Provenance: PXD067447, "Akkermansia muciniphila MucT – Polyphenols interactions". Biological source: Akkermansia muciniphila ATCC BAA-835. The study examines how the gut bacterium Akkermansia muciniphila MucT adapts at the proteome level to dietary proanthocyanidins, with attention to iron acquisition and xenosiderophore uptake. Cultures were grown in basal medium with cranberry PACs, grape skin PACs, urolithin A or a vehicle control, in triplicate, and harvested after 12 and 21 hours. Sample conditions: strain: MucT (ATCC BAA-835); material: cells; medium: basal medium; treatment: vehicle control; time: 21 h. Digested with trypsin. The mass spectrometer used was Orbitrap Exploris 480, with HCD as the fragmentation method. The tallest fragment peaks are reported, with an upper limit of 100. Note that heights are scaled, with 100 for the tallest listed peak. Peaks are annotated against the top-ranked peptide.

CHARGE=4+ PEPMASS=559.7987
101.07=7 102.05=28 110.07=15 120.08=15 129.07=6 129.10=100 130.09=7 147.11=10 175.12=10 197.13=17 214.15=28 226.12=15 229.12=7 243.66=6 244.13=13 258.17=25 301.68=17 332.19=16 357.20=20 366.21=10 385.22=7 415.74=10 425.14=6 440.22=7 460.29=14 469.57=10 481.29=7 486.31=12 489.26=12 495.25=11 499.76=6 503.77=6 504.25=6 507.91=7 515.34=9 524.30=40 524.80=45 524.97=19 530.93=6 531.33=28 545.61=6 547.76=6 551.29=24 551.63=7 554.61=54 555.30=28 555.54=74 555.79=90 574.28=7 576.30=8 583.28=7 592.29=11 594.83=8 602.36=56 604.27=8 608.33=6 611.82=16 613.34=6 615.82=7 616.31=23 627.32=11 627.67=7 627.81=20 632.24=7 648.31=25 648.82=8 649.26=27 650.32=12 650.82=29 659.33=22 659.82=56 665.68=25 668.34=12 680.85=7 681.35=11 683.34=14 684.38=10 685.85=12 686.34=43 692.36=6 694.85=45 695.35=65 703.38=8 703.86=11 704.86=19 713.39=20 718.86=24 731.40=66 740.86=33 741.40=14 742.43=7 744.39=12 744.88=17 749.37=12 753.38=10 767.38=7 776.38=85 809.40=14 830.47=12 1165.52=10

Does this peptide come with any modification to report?
The answer is no.

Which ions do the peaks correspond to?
[(101.07, "a1"), (102.05, "E immonium"), (110.07, "H immonium"), (129.10, "y1-H2O"), (130.09, "y1-NH3"), (147.11, "y1"), (214.15, "a2"), (229.12, "int(ID)"), (301.68, "y6^2"), (332.19, "y3"), (357.20, "y7-H2O^2"), (366.21, "y7^2"), (385.22, "int(DIR)"), (415.74, "y8^2"), (425.14, "int(DGHD)"), (460.29, "y4"), (469.57, "b13^3"), (495.25, "b9-NH3^2"), (524.30, "y15^3"), (531.33, "y5"), (545.61, "b15^3"), (555.30, "precursor-H2O^4"), (555.54, "precursor-NH3^4"), (555.79, "precursor-NH3^4 iso1"), (602.36, "y6"), (608.33, "y17^3"), (615.82, "b11-H2O^2"), (616.31, "b11-NH3^2"), (649.26, "b6-NH3"), (659.33, "b12-H2O^2"), (659.82, "b12-NH3^2"), (665.68, "y19^3"), (668.34, "b12^2"), (694.85, "b13-H2O^2"), (695.35, "b13-NH3^2"), (703.38, "y20^3"), (703.86, "b13^2"), (713.39, "y7-H2O"), (731.40, "y7"), (744.39, "b14-H2O^2"), (744.88, "b14-NH3^2"), (809.40, "b15-NH3^2"), (830.47, "y8")]

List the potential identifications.
QIDGHDIRAIESAVEAAKNAK, confident

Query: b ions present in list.
b12, b13 and b15.